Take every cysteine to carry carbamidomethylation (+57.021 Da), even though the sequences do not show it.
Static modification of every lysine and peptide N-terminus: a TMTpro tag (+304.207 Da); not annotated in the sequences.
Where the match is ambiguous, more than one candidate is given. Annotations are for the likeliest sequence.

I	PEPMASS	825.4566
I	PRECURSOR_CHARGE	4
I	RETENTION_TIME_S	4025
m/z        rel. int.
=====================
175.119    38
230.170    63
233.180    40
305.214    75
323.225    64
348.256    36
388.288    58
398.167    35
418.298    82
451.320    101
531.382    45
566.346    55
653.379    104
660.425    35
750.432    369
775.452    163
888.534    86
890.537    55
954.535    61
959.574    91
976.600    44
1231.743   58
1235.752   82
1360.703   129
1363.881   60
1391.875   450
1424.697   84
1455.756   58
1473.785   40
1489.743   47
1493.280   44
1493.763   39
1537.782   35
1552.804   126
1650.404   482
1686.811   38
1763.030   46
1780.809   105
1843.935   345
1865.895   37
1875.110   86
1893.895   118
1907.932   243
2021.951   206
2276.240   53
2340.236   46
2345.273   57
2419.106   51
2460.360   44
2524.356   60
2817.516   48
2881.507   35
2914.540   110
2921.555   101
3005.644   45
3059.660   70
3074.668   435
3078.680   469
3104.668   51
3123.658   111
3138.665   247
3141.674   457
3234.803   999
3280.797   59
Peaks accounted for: 175.119 y1 | 305.214 cleaved tag | 418.298 b1 | 531.382 b2 | 660.425 b3 | 775.452 b4 | 888.534 b5 | 890.537 y5-64 | 954.535 y5 | 959.574 b6 | 1360.703 y9-64 | 1363.881 a7 | 1391.875 b7 | 1424.697 y9 | 1473.785 y10-64 | 1537.782 y10 | 1843.935 y14-64 | 1875.110 b12 | 1907.932 y14 | 2276.240 y15-64 | 2340.236 y15 | 2345.273 b16 | 2460.360 y17-64 | 2524.356 y17 | 2817.516 y20-64 | 2881.507 y20
Leading candidate: LIEDLAKPGSELPEEDEAM(+15.99)KR
Probability: 99%
Calculated mass: 3297.7948 Da
Precursor mass error: +0.8 ppm
Bond coverage: 11 of 20
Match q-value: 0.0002
Source protein: Ryanodine receptor 2 (Ryr2, B0LPN4)
Location: 3620-3640
Taxon: Rattus norvegicus

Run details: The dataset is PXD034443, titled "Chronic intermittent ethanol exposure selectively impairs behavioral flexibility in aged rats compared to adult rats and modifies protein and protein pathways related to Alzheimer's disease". The sample material stems from Rattus norvegicus. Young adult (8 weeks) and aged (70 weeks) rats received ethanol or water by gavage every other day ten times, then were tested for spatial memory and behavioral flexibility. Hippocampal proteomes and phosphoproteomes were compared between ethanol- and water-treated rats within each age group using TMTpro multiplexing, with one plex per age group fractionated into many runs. The sample: material: hippocampus; time: aged (70 weeks old at start); tmt mix: ethanol gavage and water gavage rats; fraction: 23. Cleavage enzyme: trypsin. The instrument used was Q Exactive HF.